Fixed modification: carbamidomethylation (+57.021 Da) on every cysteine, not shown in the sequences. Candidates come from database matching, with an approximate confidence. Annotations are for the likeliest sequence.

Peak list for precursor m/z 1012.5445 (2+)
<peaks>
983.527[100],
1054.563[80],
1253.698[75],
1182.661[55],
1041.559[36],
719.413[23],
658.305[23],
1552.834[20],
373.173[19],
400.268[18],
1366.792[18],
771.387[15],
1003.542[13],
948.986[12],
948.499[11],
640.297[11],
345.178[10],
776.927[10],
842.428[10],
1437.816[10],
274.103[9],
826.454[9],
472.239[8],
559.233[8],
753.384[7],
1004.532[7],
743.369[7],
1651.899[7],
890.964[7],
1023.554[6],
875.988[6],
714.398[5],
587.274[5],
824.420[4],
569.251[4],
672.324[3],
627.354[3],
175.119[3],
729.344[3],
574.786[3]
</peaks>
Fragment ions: 983.527 -> y(9)+; 1054.563 -> y(10)+; 1253.698 -> y(12)+; 1182.661 -> y(11)+; 1041.559 -> b(11)+; 719.413 -> y(14)++; 658.305 -> b(7)+; 1552.834 -> y(15)+; 373.173 -> b(4)+; 400.268 -> y(3)+; 1366.792 -> y(13)+; 771.387 -> b(8)+; 1003.542 -> precursor-H2O++; 640.297 -> b(7)-H2O+; 345.178 -> a(4)+; 776.927 -> y(15)++; 842.428 -> b(9)+; 1437.816 -> y(14)+; 274.103 -> b(3)+; 826.454 -> y(16)++; 472.239 -> b(5)+; 753.384 -> b(8)-H2O+; 1651.899 -> y(16)+; 890.964 -> b(18)++; 1023.554 -> b(11)-H2O+; 875.988 -> y(17)++; 714.398 -> y(6)+; 587.274 -> b(6)+; 824.420 -> b(9)-H2O+; 569.251 -> b(6)-H2O+; 627.354 -> y(12)++
Suggested sequence: GTDVVDAIAKAPTAAQDRPK
Certainty: 99%
Chemical formula: C86H146N26O30; Cleavages seen: 12 of 19; Observed mass: 2023.074 Da; Order not fixed by the main ion series: G1-D3, P12-A14, A15-D17, P19-K20

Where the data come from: The sample comes from Frankia alni ACN14a. Experimental condition: strain: ACN14a. The proteins underwent trypsin digestion. The data come from Q Exactive.